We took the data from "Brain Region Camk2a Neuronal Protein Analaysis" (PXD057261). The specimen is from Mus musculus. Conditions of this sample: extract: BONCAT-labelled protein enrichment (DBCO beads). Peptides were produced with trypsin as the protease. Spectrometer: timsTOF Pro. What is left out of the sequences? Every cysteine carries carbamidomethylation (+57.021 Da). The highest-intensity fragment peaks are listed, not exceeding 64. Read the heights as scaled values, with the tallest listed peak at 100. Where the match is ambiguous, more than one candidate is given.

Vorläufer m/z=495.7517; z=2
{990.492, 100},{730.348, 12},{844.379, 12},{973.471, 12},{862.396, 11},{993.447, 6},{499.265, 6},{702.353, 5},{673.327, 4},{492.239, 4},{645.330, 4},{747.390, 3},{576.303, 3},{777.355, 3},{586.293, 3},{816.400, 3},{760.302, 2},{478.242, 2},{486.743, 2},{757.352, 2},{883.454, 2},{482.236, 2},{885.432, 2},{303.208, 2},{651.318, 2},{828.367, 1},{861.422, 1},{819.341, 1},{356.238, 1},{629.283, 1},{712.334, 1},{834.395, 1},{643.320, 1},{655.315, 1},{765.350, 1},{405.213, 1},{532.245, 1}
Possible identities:
#1 RNLDSSGNK, probability 99%
Mods: none
Precursor error: -0.2 ppm
Share of listed intensity explained: 73%
Cleavages seen: 6 of 8
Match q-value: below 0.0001
From protein: Scaffold attachment factor B1 (Safb, D3YXK2)
Residues: 46-54
Organism: Mus musculus
Matched peaks:
990.492,precursor
730.348,b7
844.379,b8
499.265,b4
702.353,y7-H2O
673.327,b6
492.239,y5
645.330,a6
586.293,b5
816.400,y8-H2O
486.743,precursor-H2O++
482.236,b4-NH3
356.238,a3
712.334,b7-H2O
834.395,y8
655.315,b6-H2O
405.213,y4